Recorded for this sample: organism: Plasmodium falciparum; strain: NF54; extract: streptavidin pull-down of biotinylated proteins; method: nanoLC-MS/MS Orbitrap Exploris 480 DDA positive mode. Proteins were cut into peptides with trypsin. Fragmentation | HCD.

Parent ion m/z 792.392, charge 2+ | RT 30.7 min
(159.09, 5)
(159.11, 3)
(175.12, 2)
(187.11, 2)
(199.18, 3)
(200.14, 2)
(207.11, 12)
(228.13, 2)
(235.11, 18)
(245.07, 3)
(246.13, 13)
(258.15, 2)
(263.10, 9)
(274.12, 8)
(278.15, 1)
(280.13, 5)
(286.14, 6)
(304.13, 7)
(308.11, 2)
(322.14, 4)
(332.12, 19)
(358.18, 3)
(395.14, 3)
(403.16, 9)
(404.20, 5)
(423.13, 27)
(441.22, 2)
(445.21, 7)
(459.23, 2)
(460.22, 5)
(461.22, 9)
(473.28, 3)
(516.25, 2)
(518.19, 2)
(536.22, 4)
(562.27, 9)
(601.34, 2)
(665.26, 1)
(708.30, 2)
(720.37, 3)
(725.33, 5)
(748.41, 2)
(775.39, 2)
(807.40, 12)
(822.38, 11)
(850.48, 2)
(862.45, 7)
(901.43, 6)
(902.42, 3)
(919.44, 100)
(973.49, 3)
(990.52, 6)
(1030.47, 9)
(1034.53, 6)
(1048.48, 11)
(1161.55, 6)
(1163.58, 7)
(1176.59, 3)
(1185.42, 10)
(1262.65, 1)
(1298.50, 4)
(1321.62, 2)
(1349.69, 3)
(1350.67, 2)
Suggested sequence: SFSVENISSQNLMK (0.99)
Modifications: none; Molecular formula: C67H110N18O24S; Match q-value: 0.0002; Precursor neutral mass: 1582.769 Da
Peaks accounted for:
| m/z | ion |
|---|---|
| 278.15 | y2 +MK |
| 720.37 | y6 |
| 807.40 | y7 +S |
| 404.20 | y7(2+) |
| 1034.53 | y9 +NI |
| 1163.58 | y10 +E |
| 1262.65 | y11 +V |
| 235.11 | b2 +SF |
| 322.14 | b3 +S |
| 304.13 | b3-18 |
| 207.11 | a2 |